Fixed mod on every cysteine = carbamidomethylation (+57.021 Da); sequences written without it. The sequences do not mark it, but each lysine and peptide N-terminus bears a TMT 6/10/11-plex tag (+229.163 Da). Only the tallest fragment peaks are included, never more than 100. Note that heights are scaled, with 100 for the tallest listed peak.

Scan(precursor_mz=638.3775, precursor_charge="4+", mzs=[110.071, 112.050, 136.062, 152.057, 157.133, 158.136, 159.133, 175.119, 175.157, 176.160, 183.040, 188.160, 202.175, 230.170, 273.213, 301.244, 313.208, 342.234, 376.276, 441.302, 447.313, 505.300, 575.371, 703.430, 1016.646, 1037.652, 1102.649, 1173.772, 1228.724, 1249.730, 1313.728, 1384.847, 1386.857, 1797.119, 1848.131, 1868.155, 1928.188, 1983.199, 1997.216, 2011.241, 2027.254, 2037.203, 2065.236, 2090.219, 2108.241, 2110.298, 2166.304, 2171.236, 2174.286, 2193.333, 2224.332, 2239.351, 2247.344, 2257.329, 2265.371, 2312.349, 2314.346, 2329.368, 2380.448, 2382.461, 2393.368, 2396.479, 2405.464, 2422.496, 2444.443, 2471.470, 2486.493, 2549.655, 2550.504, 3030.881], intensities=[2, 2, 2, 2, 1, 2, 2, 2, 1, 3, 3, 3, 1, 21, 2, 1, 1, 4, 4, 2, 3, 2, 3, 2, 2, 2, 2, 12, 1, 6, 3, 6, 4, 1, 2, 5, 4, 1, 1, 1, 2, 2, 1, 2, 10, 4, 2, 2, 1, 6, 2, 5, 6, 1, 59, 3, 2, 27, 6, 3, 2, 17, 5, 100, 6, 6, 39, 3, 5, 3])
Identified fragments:
376.276: y1
447.313: y2
575.371: y3
703.430: y4
1173.772: y6
1928.188: y11
2027.254: y12
2174.286: y13
2110.298: y13-CH4SO
1313.728: b8-CH4SO
2550.504: parent
230.170: cleaved tag
Likeliest peptide: M(ox)M(ox)VANKPDKIQQAK
Estimated confidence: fairly high, 90%
Modifications: oxidation on M1 and oxidation on M2
Share of listed intensity explained: 14%
Cleavages seen: 8 of 13
Protein match: Sorting nexin-2 (SNX2, O60749)
Neutral mass: 2549.481 Da
Order not shown by the fragments: A4-D8, K9-I10

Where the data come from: The sample comes from Homo sapiens. The sample: strain: SPC2 induced pluripotent stem cell line; material: iPSC-derived alveolar epithelial type 2 cells; time: day 113 of differentiation; medium: CK+DCI medium, 3D Matrigel alveolospheres. Digestion protease: trypsin. What were the spectra measured on? Q Exactive HF-X. Peaks come from MaxQuant's processed lists, in which most multiply charged fragments are given as 1+.